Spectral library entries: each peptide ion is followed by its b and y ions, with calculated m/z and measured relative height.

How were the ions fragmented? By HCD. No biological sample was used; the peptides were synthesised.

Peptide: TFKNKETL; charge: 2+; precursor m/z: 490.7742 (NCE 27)
132.102 110 y1
233.150 290 y2
249.123 280 b2
310.182 10 b5++
362.192 20 y3
366.716 350 y6++
374.703 110 b6++
377.218 20 b3
425.227 360 b7++
440.250 390 y7++
490.287 80 y4
604.330 320 y5
619.356 80 b5
732.425 999 y6
748.399 240 b6
849.446 60 b7
879.493 60 y7

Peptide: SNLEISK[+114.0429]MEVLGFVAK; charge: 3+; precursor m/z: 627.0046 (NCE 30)
147.113 150 y1
202.082 999 b2
218.150 260 y2
261.158 40 y5++
315.166 290 b3
317.218 140 y3
317.700 40 y6++
444.209 270 b4
464.287 70 y4
521.308 839 y5
557.293 100 b5
618.344 170 y10++
634.392 809 y6
644.325 60 b6
661.860 420 y11++
718.403 240 y12++
733.461 539 y7
782.924 150 y13++
839.466 220 y14++
862.503 509 y8
886.463 80 b7
993.544 460 y9
1146.546 70 b9
1235.682 40 y10
1322.714 90 y11

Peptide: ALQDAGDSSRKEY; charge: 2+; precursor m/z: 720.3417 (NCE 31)
185.128 400 b2
313.187 200 b3
385.196 40 y6++
428.214 280 b4
439.219 80 y3
499.251 80 b5
506.738 200 y9++
564.252 160 y10++
595.320 40 y4
628.281 839 y11++
629.805 360 b12++
671.299 40 b7
682.352 120 y5
684.823 360 y12++
769.384 559 y6
884.411 200 y7
941.432 919 y8
1001.465 80 b10
1012.469 679 y9
1127.496 999 y10
1129.560 80 b11
1255.555 320 y11

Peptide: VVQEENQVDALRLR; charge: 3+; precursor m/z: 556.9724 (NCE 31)
175.119 180 y1
199.144 360 b2
288.203 270 y2
314.716 70 y5++
327.203 40 b3
372.230 60 y6++
421.764 50 y7++
485.793 120 y8++
542.815 130 y9++
557.388 50 y4
607.336 250 y10++
628.425 100 y5
671.857 999 y11++
735.887 999 y12++
743.452 390 y6
785.421 180 y13++
842.521 160 y7
970.579 230 y8
1084.622 50 y9

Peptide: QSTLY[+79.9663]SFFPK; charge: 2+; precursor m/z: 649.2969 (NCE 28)
147.113 190 y1
216.098 110 b2
244.166 999 y2
317.146 70 b3
391.234 180 y3
491.228 280 y7++
541.752 90 y8++
625.334 320 y5
868.364 919 y6
981.448 360 y7
1082.496 390 y8
1169.528 120 y9

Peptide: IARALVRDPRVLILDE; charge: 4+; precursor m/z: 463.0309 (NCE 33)
148.060 250 y1
263.087 120 y2
383.572 50 b10+++
390.764 30 b7++
416.595 50 b11+++
448.277 999 b8++
454.289 360 b12+++
491.984 529 b13+++
529.679 300 b14+++
568.021 879 b15+++
579.344 150 y15+++
680.930 50 b12++
737.472 60 b13++
895.547 20 b8
954.562 20 y8

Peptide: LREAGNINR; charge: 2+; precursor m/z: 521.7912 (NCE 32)
175.119 999 y1
270.192 80 b2
289.162 70 y2
377.714 60 b7++
399.235 310 b3
402.246 60 y3
470.272 110 b4
527.294 200 b5
573.310 180 y5
641.337 999 b6
644.347 639 y6
754.421 350 b7
773.390 559 y7
868.464 639 b8

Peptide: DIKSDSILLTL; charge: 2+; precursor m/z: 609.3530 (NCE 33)
132.102 280 y1
229.118 100 b2
233.150 999 y2
346.234 50 y3
357.213 190 b3
380.198 20 b7++
436.740 90 b8++
444.245 40 b4
493.282 20 b9++
543.806 100 b10++
559.272 70 b5
646.304 80 b6
759.388 450 b7
872.472 410 b8
985.556 110 b9
1086.604 20 b10

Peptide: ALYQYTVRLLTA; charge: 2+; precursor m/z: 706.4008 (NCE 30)
185.128 340 b2
191.103 410 y2
304.187 30 y3
348.192 170 b3
476.250 110 b4
498.269 370 b8++
532.809 20 y9++
554.811 50 b9++
573.372 240 y5
614.340 20 y10++
639.314 50 b5
672.440 160 y6
773.488 539 y7
936.551 999 y8
995.531 110 b8
1064.610 450 y9
1108.615 190 b9
1221.699 190 b10
1227.673 250 y10

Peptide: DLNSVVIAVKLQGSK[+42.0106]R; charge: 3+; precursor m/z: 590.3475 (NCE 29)
175.119 40 y1
229.118 210 b2
343.161 90 b3
429.761 110 y7++
430.193 90 b4
432.257 20 y3
479.296 120 y8++
489.278 120 y4
514.814 260 y9++
529.262 10 b5
571.356 500 y10++
617.337 150 y5
620.890 999 y11++
628.330 10 b6
670.425 250 y12++
713.941 310 y13++
730.421 230 y6
770.962 519 y14++
858.516 190 y7
957.584 100 y8
1028.621 140 y9
1141.705 60 y10
1240.774 20 y11

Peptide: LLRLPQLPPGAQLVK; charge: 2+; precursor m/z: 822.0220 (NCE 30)
147.113 270 y1
227.175 20 b2
246.181 190 y2
359.265 140 y3
383.277 130 b3
417.782 20 b7++
466.308 80 b8++
487.324 50 y4
496.361 130 b4
578.864 110 b11++
642.893 330 b12++
699.435 380 b13++
708.938 20 y13++
712.435 90 y7
721.472 120 b6
748.969 240 b14++
809.488 679 y8
834.556 999 b7
922.572 60 y9
931.609 90 b8
1028.661 30 b9
1085.683 30 b10
1147.683 120 y11
1156.720 160 b11
1260.767 60 y12
1284.779 200 b12
1397.863 170 b13
1496.931 120 b14

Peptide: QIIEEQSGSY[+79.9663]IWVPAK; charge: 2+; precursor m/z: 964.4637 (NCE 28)
147.113 110 y1
218.150 70 y2
242.150 170 b2
315.203 999 y3
355.234 40 b3
414.271 150 y4
484.277 20 b4
600.350 90 y5
713.434 20 y6
1100.518 200 y9
1187.550 280 y10
1444.651 30 y12
1573.693 70 y13
1686.777 90 y14

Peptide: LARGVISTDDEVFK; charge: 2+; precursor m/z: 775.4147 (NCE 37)
147.113 529 y1
185.128 30 b2
294.181 759 y2
341.230 110 b3
393.250 110 y3
398.251 20 b4
457.259 50 b9++
497.319 110 b5
514.772 70 b10++
522.292 70 y4
610.404 310 b6
637.319 50 y5
697.436 110 b7
798.483 60 b8
913.510 380 b9
940.426 40 y8
1028.537 999 b10
1053.510 20 y9
1157.580 929 b11
1209.600 10 y11
1256.648 170 b12
1403.717 60 b13